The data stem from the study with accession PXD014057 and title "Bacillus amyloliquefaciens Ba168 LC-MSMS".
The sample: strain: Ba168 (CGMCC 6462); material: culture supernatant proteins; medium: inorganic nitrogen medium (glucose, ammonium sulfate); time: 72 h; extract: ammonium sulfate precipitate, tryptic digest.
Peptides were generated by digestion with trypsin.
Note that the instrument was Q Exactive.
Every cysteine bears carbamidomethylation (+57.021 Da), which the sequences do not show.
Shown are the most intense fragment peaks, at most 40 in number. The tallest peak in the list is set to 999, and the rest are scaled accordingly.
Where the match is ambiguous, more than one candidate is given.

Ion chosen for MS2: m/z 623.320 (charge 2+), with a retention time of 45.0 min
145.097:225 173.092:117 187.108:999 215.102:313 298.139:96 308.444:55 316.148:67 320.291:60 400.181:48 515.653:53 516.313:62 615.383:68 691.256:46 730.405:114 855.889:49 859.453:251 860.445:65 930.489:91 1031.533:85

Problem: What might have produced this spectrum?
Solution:
* DVTAEDVNAALK, probability 99%

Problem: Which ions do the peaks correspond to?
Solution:
145.097	int TA-CO
173.092	int TA
187.108	a2
215.102	b2
298.139	b3-H2O
316.148	b3
400.181	int DVNA
516.313	y5
615.383	y6
730.405	y7
859.453	y8
930.489	y9
1031.533	y10

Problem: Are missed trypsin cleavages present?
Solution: No missed cleavages.

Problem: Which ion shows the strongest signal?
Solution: The annotation at m/z 187.108 is a2, which stands for the first 2 residues (DV), charge 1+, minus CO.

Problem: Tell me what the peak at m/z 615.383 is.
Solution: m/z 615.383 is identified as y6, representing the last 6 residues (VNAALK), charge 1+.